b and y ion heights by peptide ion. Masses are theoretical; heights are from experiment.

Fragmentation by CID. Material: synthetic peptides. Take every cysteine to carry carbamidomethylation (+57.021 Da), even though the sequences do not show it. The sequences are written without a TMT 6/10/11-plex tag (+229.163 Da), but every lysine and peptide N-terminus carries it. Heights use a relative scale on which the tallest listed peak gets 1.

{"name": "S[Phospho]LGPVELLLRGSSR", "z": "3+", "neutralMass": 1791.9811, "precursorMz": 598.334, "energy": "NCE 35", "mz_array": [175.119, 281.656, 338.198, 349.183, 394.741, 397.169, 406.204, 451.283, 510.253, 515.804, 562.306, 565.338, 567.274, 613.864, 642.375, 664.327, 675.390, 694.399, 698.917, 763.395, 766.426, 892.438, 1005.522, 1118.606], "intensity_array": [0.037, 0.012, 0.024, 0.012, 0.037, 0.122, 0.183, 1.000, 0.024, 0.049, 0.024, 0.342, 0.342, 0.183, 0.561, 0.012, 0.024, 0.073, 0.756, 0.073, 0.012, 0.220, 0.049, 0.012], "assignment": ["y1+", "y5++", "y6++", "y3+", "y7++", "b1+", "y4+", "y8++", "b2+", "y9++", "y5+", "y10++", "b3+", "y11++", "y12++", "b4+", "y6+", "b10++", "y13++", "b5+", "b12++", "b6+", "b7+", "b8+"]}

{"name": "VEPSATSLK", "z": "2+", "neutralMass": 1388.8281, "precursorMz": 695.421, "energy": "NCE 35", "mz_array": [329.239, 376.276, 458.281, 489.360, 555.334, 576.392, 642.366, 677.440, 713.403, 748.477, 814.451, 835.509, 901.483, 932.561, 1014.567, 1061.604], "intensity_array": [0.250, 0.180, 0.650, 0.090, 0.020, 0.130, 0.050, 0.130, 0.050, 0.060, 0.050, 0.050, 0.050, 1.000, 0.070, 0.230], "assignment": ["b1+", "y1+", "b2+", "y2+", "b3+", "y3+", "b4+", "y4+", "b5+", "y5+", "b6+", "y6+", "b7+", "y7+", "b8+", "y8+"]}

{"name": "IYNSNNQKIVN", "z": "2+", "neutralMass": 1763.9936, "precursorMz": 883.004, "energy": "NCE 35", "mz_array": [343.254, 506.318, 620.361, 702.471, 707.393, 710.901, 767.443, 816.977, 821.435, 830.530, 935.478, 944.573, 1058.616, 1063.537, 1145.648, 1259.691, 1422.754], "intensity_array": [0.120, 0.090, 0.100, 0.110, 0.040, 0.860, 0.910, 1.000, 0.060, 0.040, 0.050, 0.030, 0.030, 0.080, 0.060, 0.070, 0.110], "assignment": ["b1+", "b2+", "b3+", "y4+", "b4+", "b8++", "b9++", "b10++", "b5+", "y5+", "b6+", "y6+", "y7+", "b7+", "y8+", "y9+", "y10+"]}

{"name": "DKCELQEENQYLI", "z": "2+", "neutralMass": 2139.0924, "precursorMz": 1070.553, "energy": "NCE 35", "mz_array": [345.197, 616.839, 681.360, 702.455, 745.882, 802.903, 866.932, 948.464, 991.528, 1005.006, 1104.612, 1232.671, 1361.714, 1490.756, 1604.799, 1795.910], "intensity_array": [0.030, 0.040, 0.070, 0.010, 0.110, 0.110, 0.760, 1.000, 0.090, 0.870, 0.050, 0.060, 0.050, 0.060, 0.020, 0.030], "assignment": ["b1+", "b6++", "b7++", "b2+", "b8++", "b9++", "b10++", "b11++", "b4+", "b12++", "b5+", "b6+", "b7+", "b8+", "b9+", "y12+"]}

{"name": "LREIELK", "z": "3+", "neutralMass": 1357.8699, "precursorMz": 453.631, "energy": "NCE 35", "mz_array": [188.642, 245.184, 250.181, 309.705, 314.703, 343.254, 366.247, 371.245, 376.276, 435.766, 489.360, 492.308, 499.355, 508.819, 618.402, 628.398, 731.486, 741.482, 860.529, 870.525, 983.609], "intensity_array": [0.020, 0.030, 0.260, 0.010, 0.290, 0.080, 0.020, 0.100, 0.870, 0.860, 1.000, 0.100, 0.030, 0.100, 0.470, 0.030, 0.240, 0.030, 0.070, 0.050, 0.020], "assignment": ["y1++", "y2++", "b2++", "y3++", "b3++", "b1+", "y4++", "b4++", "y1+", "b5++", "y2+", "b6++", "b2+", "y6++", "y3+", "b3+", "y4+", "b4+", "y5+", "b5+", "b6+"]}

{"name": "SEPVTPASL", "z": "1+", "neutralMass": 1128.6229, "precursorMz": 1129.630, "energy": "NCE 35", "mz_array": [317.202, 387.224, 446.245, 488.271, 543.298, 642.366, 684.393, 743.414, 813.435, 840.466, 911.504, 998.536], "intensity_array": [0.020, 0.070, 0.460, 0.040, 0.110, 0.460, 0.170, 1.000, 0.030, 0.020, 0.300, 0.310], "assignment": ["b1+", "y4+", "b2+", "y5+", "b3+", "b4+", "y7+", "b5+", "y8+", "b6+", "b7+", "b8+"]}

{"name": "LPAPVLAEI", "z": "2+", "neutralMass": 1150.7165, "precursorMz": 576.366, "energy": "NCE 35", "mz_array": [261.145, 332.182, 343.254, 445.266, 511.344, 641.387, 707.465, 809.477, 820.549, 891.586, 1020.629], "intensity_array": [0.030, 0.020, 0.020, 0.050, 1.000, 0.020, 0.090, 0.010, 0.120, 0.140, 0.020], "assignment": ["y2+", "y3+", "b1+", "y4+", "b3+", "y6+", "b5+", "y8+", "b6+", "b7+", "b8+"]}

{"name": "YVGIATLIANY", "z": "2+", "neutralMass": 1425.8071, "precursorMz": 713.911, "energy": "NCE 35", "mz_array": [296.124, 367.161, 480.245, 492.302, 593.329, 662.407, 694.377, 733.445, 765.414, 834.492, 935.520, 947.576, 1060.660, 1131.698], "intensity_array": [0.226, 0.322, 0.194, 0.065, 0.097, 0.258, 0.129, 0.322, 0.097, 0.322, 0.032, 0.871, 1.000, 0.613], "assignment": ["y2+", "y3+", "y4+", "b2+", "y5+", "b4+", "y6+", "b5+", "y7+", "b6+", "y9+", "b7+", "b8+", "b9+"]}

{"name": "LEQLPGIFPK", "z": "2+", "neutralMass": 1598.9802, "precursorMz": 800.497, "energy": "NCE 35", "mz_array": [343.254, 376.276, 444.281, 472.297, 473.328, 600.355, 620.397, 713.440, 733.481, 790.502, 810.492, 867.514, 887.555, 980.598, 1000.639, 1127.666, 1128.698, 1257.740], "intensity_array": [0.070, 0.120, 0.030, 0.210, 0.680, 0.510, 0.210, 0.790, 0.040, 0.050, 0.020, 0.070, 1.000, 0.260, 0.080, 0.280, 0.170, 0.050], "assignment": ["b1+", "y1+", "y6++", "b2+", "y2+", "b3+", "y3+", "b4+", "y4+", "y5+", "b5+", "b6+", "y6+", "b7+", "y7+", "b8+", "y8+", "y9+"]}

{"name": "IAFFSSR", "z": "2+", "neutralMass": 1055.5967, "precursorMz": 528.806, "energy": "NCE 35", "mz_array": [175.119, 262.151, 343.254, 349.183, 414.291, 496.251, 561.360, 643.320, 708.428, 714.357, 795.460, 882.492], "intensity_array": [0.190, 0.050, 0.420, 0.050, 0.290, 0.190, 0.440, 0.270, 0.630, 1.000, 0.520, 0.360], "assignment": ["y1+", "y2+", "b1+", "y3+", "b2+", "y4+", "b3+", "y5+", "b4+", "y6+", "b5+", "b6+"]}

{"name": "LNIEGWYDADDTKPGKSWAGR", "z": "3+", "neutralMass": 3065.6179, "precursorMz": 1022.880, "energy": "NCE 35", "mz_array": [343.254, 457.297, 489.257, 544.314, 570.381, 576.289, 699.424, 722.943, 756.445, 773.467, 830.980, 888.494, 924.012, 933.547, 942.525, 981.526, 1067.547, 1087.621, 1105.588, 1156.097, 1184.608, 1220.615, 1246.175, 1249.129, 1289.691, 1291.652, 1362.693, 1382.731, 1406.679, 1444.879, 1521.706, 1545.927, 1622.754, 1660.953, 1847.018, 1980.011], "intensity_array": [0.042, 0.084, 0.021, 0.126, 0.053, 0.021, 0.242, 0.179, 0.053, 0.853, 1.000, 0.032, 0.958, 0.053, 0.095, 0.126, 0.021, 0.326, 0.042, 0.042, 0.337, 0.421, 0.032, 0.042, 0.032, 0.032, 0.105, 0.032, 0.316, 0.021, 0.379, 0.053, 0.011, 0.032, 0.021, 0.021], "assignment": ["b1+", "b2+", "y4+", "y8++", "b3+", "y5+", "b4+", "y9++", "b5+", "y10++", "y11++", "y12++", "y13++", "y6+", "b6+", "y14++", "b15++", "y8+", "b7+", "y16++", "y17++", "b8+", "b16++", "y18++", "b17++", "b9+", "y20++", "b18++", "b10+", "y9+", "b11+", "y10+", "b12+", "y11+", "y13+", "b13+"]}

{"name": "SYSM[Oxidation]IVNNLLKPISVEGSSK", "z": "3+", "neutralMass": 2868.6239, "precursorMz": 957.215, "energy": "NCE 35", "mz_array": [376.276, 607.361, 736.404, 745.453, 801.995, 827.417, 858.537, 869.502, 922.504, 926.485, 972.580, 1022.114, 1078.656, 1132.641, 1160.653, 1204.169, 1277.222], "intensity_array": [0.059, 0.177, 0.177, 0.235, 0.118, 0.059, 0.118, 0.882, 0.177, 0.059, 0.118, 0.059, 0.059, 1.000, 0.059, 0.059, 0.059], "assignment": ["y1+", "y4+", "y5+", "y10++", "y11++", "b5+", "y12++", "b11++", "y7+", "b6+", "y14++", "y15++", "y16++", "y9+", "b17++", "b18++", "y19++"]}